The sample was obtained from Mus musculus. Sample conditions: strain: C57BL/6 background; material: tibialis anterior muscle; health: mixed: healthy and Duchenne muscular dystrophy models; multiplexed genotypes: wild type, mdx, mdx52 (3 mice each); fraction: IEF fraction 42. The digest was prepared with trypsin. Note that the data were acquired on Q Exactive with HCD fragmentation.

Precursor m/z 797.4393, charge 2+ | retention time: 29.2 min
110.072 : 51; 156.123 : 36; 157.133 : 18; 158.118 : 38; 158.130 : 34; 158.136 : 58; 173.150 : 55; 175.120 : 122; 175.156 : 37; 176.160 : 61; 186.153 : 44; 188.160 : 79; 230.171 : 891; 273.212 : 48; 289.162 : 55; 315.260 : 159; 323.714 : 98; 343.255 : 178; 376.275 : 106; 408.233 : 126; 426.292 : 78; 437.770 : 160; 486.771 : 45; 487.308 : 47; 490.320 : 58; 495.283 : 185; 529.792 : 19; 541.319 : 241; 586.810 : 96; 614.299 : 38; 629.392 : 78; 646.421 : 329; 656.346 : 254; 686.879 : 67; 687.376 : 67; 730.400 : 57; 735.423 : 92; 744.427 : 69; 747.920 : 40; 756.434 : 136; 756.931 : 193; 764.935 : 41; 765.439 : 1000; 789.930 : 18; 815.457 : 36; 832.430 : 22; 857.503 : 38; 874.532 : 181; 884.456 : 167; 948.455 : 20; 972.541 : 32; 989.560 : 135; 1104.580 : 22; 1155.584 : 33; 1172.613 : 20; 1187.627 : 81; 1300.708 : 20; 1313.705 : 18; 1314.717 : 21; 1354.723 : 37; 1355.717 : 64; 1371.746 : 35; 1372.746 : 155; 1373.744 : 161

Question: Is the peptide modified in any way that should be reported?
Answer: Yes. Present: a TMT 6/10/11-plex tag on the N-terminus, oxidation on M2 and a TMT 6/10/11-plex tag on K9.

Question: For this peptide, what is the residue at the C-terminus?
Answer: Lysine, i.e. K.

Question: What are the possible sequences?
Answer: {"[TMT6plex]-LM[Oxidation]DDLDRNK[TMT6plex]": 0.99}

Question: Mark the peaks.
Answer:
ion	m/z
cleaved tag	230.171
a1	315.260
b1	343.255
y1	376.275
b2-CH4SO	426.292
y5++	437.770
y6-NH3++	486.771
y2	490.320
y6++	495.283
b3-CH4SO	541.319
y3-NH3	629.392
y3	646.421
b4-CH4SO	656.346
y4-NH3	744.427
parent-CH4SO++	765.439
y5-NH3	857.503
y5	874.532
b6-CH4SO	884.456
b6	948.455
y6-NH3	972.541
y6	989.560
y7	1104.580
y8-CH4SO	1187.627

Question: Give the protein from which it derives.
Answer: Protein S100-A6 (S100a6, P14069), residues 56 to 64.

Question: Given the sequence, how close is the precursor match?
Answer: Expected m/z 797.4372; deviation +2.7 ppm.